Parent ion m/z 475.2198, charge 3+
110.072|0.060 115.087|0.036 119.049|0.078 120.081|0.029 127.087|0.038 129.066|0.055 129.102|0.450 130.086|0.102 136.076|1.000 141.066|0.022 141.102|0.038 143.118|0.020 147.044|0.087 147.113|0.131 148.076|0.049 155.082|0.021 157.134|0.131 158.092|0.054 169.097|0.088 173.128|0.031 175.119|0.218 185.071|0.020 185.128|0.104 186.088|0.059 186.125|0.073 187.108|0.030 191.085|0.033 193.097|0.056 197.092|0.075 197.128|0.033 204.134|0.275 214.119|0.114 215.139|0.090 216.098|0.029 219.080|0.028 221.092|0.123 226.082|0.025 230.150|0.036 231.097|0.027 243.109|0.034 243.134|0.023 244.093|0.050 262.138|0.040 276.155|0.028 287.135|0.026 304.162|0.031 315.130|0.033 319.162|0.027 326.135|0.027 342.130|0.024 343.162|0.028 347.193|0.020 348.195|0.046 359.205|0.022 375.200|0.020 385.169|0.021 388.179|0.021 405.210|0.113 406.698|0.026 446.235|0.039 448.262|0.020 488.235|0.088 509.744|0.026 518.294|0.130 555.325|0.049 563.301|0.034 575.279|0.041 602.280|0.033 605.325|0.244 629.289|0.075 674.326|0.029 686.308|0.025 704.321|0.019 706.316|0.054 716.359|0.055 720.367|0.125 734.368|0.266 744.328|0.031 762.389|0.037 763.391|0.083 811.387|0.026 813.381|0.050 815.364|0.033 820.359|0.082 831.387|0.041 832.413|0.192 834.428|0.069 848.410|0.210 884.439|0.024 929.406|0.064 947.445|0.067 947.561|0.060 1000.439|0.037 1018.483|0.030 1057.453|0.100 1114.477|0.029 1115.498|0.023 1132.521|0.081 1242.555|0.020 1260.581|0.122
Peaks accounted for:
147.11: y1 +K
204.13: y2 +G
319.16: y3 +D
832.41: y7
947.45: y8 +D
1018.48: y9 +A
509.74: y9(2+)
1132.52: y10 +N
602.28: y11(2+) +A
1260.58: y12 +G
221.09: b2 +YG
129.10: y1-H2O
130.09: y1-NH3
186.13: y2-H2O
187.11: y2-NH3
1115.50: y10-NH3
193.10: a2
243.11: int. GAN
136.08: immonium Y
ID: YGANADLRDEDGK, very high
Calculated mass: 1422.6375 Da; Precursor mass error: +0.0 ppm; Matched intensity: 38%; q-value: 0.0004; Measured neutral mass: 1422.638 Da

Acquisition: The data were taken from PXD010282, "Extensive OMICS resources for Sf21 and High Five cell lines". Species in the dataset: Spodoptera frugiperda and Trichoplusia ni. Conditions of this sample: strain: Sf21; material: cells; extract: tryptic peptides, high pH reversed-phase prefractionated; method: MaxQuant Andromeda peak list, HCD FTMS. The peptides come from proteins digested with trypsin. Note that fragments of known charge are reported as if singly charged.